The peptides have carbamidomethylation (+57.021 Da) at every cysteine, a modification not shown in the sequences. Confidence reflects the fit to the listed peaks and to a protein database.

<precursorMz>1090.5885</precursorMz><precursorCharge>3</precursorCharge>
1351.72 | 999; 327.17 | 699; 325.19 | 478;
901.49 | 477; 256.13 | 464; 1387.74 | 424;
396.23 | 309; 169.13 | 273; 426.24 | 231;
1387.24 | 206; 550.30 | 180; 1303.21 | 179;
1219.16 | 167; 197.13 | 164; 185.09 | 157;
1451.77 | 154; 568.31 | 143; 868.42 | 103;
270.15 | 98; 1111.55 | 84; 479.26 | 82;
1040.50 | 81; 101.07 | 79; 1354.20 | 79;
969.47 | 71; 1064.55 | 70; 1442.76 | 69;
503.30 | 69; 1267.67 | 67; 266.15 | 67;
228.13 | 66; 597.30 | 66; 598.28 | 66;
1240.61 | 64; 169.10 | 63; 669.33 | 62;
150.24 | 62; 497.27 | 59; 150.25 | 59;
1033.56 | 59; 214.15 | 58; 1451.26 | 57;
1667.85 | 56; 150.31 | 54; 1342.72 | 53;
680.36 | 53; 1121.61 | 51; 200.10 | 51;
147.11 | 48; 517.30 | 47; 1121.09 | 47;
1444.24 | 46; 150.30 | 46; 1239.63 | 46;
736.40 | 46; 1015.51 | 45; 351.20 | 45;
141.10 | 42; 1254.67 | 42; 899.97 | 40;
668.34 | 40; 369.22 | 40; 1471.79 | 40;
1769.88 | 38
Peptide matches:
- TAPVQAPPAPVIVTETPEPAMTSGVYR(+6)PPGAR(+6) (90%)
Chemical formula: C133[13C]12H233N39O44S
Calculated monoisotopic mass: 3268.7317 Da
Protein match: Protein CDV3 homolog (CDV3, Q9UKY7)
Position in protein: 144-175
Protein's organism: Homo sapiens
Measured neutral mass: 3268.744 Da
Residues the ladder does not order: T1-P3, P10-V11, V13-E15, T16-E18, P19-R27, P28-R32
Annotation: 503.30 (y5) | 736.40 (y14²⁺) | 899.97 (y17²⁺) | 1064.55 (y20²⁺) | 1121.09 (y21²⁺) | 1219.16 (y23²⁺) | 1254.67 (y24²⁺) | 1303.21 (y25²⁺) | 1351.72 (y26²⁺) | 1387.24 (y27²⁺) | 1451.26 (y28²⁺) | 270.15 (b3) | 369.22 (b4) | 497.27 (b5) | 568.31 (b6) | 1342.72 (y26-H2O²⁺) | 1442.76 (y28-NH3²⁺) | 351.20 (b4-H2O) | 479.26 (b5-H2O) | 550.30 (b6-H2O) | 266.15 (int(APP)) | 325.19 (int(PVQ)) | 396.23 (int(APVQ)) | 101.07 (Imm-Q) | 1387.74 (y27²⁺ isotope) | 1451.77 (y28²⁺ isotope)

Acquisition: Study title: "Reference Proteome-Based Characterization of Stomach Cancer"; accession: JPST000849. The sample material stems from Homo sapiens. Experimental condition: strain: MKN-45; material: cells; health: stomach cancer; fraction: fraction 7. The peptides come from proteins digested with trypsin. Data were collected with HCD fragmentation on Q Exactive.